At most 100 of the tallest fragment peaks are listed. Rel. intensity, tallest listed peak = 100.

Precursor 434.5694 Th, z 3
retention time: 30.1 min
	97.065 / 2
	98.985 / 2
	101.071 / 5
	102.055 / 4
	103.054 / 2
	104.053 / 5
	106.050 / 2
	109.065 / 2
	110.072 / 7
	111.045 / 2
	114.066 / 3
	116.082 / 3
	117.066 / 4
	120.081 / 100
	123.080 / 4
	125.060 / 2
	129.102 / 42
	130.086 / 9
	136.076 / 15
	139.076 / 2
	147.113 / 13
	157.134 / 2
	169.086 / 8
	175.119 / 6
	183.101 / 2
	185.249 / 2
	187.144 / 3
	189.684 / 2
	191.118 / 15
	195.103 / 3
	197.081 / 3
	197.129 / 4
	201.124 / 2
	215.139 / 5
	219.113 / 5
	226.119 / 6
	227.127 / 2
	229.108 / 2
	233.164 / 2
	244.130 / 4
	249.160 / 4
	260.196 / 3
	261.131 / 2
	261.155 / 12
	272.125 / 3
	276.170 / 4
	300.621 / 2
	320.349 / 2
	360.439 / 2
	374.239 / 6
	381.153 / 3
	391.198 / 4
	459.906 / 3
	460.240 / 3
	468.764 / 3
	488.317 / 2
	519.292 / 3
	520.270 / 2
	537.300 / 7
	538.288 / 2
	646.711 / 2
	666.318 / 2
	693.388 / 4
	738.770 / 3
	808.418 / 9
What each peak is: y1 = 147.11, y2 = 261.16, y3 = 374.24, y4 = 537.30, y6 = 693.39, y7 = 808.42, y8(2+) = 468.76, b2 = 219.11, b6 = 666.32, y1-18 = 129.10, y1-17 = 130.09, y2-17 = 244.13, y4-18 = 519.29, y4-17 = 520.27, y8-17(2+) = 460.24, a2 = 191.12, int DGV = 272.13, int FK = 276.17, int FKD = 391.20, imm. F = 120.08, imm. Y = 136.08
Best match: FAFKDGVYINK, 99%
Mods: none
Elemental formula: C63H92N14O16
Precursor error: +3.7 ppm
Bonds covered: 9 of 10
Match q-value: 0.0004
From protein: Uncharacterized protein (ANACAC_01980, B0MEI5)
Precursor neutral mass: 1300.686 Da
Order not shown by the fragments: F1-A2

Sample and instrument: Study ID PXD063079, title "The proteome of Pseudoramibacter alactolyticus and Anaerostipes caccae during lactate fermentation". Species listed for the study: Anaerostipes caccae and Pseudoramibacter alactolyticus. Recorded for this sample: material: cells; time: mid-exponential phase. For digestion, trypsin was used. Peptides were fragmented with HCD and the spectra were recorded on Q Exactive.